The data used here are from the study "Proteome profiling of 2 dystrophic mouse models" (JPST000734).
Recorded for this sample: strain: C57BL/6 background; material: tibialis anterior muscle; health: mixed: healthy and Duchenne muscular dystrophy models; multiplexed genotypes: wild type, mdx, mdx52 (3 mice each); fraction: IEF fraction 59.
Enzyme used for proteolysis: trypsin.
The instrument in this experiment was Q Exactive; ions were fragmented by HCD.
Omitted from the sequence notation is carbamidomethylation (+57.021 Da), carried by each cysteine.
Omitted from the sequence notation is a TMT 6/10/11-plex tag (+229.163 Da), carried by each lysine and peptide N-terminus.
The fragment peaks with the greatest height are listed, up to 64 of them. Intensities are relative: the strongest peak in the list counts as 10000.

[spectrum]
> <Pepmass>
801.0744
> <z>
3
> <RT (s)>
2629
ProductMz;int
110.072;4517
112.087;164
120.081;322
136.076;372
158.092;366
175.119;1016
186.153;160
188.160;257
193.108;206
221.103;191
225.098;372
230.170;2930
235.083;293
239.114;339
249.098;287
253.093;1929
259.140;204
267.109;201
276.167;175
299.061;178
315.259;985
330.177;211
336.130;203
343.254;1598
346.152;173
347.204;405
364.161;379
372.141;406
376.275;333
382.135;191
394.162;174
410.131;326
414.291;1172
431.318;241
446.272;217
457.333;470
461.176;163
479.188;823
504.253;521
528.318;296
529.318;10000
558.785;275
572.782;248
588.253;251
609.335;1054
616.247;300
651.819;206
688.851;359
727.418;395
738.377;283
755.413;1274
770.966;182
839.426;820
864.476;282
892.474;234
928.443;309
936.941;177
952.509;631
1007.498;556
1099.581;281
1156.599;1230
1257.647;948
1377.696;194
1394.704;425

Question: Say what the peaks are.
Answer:
175.119: y1 +R
276.167: y2 +T
347.204: y3 +A
446.272: y4 +V
609.335: y5 +Y
738.377: y6 +E
839.426: y7 +T
952.509: y8 +L
1099.581: y9 +F
1156.599: y10 +G
1257.647: y11 +T
1394.704: y12 +H
936.941: y16^2
343.254: b1 +I
414.291: b2 +A
529.318: b3 +D
755.413: b5 +PE
892.474: b6 +H
1007.498: b7 +D
504.253: b7^2
572.782: b8^2 +H
651.819: b10^2 +TG
158.092: y1-NH3
259.140: y2-NH3
330.177: y3-NH3
688.851: y12-H2O^2
315.259: a1
727.418: a5
864.476: a6
221.103: HT-H2O internal
225.098: HD-CO internal
239.114: HT internal
249.098: EH-H2O internal
253.093: HD internal
267.109: EH internal
346.152: PEH-H2O internal
364.161: PEH internal
382.135: EHD internal
394.162: TEY internal
479.188: DPEH internal
616.247: PEHDH internal
110.072: H immonium
112.087: R-NH3 immonium
120.081: F immonium
136.076: Y immonium
230.170: tag ion

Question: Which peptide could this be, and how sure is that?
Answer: IADPEHDHTGFLTEYVATR
Estimated confidence: confident

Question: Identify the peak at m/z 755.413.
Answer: The signal at m/z 755.413 corresponds to b5, namely the first 5 residues (IADPE), charge 1+.

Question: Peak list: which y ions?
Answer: y1, y2, y3, y4, y5, y6, y7, y8, y9, y10, y11, y12 and y16.

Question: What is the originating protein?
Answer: Mitogen-activated protein kinase 3 (Mapk3, Q63844), residues 191 to 209.